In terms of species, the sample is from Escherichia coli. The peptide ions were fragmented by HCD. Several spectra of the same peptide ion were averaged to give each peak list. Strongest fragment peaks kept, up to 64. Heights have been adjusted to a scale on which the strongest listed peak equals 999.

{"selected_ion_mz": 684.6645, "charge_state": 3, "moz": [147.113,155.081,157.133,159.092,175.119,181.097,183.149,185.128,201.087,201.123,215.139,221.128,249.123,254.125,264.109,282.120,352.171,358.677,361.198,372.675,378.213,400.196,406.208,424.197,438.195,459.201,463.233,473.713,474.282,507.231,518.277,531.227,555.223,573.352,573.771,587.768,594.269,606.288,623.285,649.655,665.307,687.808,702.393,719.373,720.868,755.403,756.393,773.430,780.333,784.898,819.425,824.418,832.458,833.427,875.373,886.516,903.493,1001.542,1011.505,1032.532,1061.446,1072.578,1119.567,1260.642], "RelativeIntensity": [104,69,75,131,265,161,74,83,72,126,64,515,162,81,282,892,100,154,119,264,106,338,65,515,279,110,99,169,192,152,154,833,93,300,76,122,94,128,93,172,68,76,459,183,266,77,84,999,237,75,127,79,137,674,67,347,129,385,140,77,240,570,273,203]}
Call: SGHPGAPM[Carbamidomethyl]GMADIAEVLWR
Chance of being right: 85%
Other contenders: SGHPGAPMGM[Carbamidomethyl]ADIAEVLWR - 15%
PTMs: carbamidomethylation on M8
Formula: C89H138N26O26S2
Calculated monoisotopic mass: 2050.9717 Da
Intensity explained: 41%
Bonds covered: 12 of 18
Source protein: Transketolase 1 (tktA, P27302)
Marked peaks (best match): 175.119 = y1, 361.198 = y2, 474.282 = y3, 573.352 = y4, 702.393 = y5, 773.430 = y6, 886.516 = y7, 1001.542 = y8, 1072.578 = y9, 1260.642 = y11, 282.120 = b3, 507.231 = b6, 378.213 = y6-H2O²⁺, 264.109 = b3-H2O, 155.081 = int(PG), 157.133 = int(IA-CO), 185.128 = int(IA), 201.087 = int(AE), 159.092 = imm. W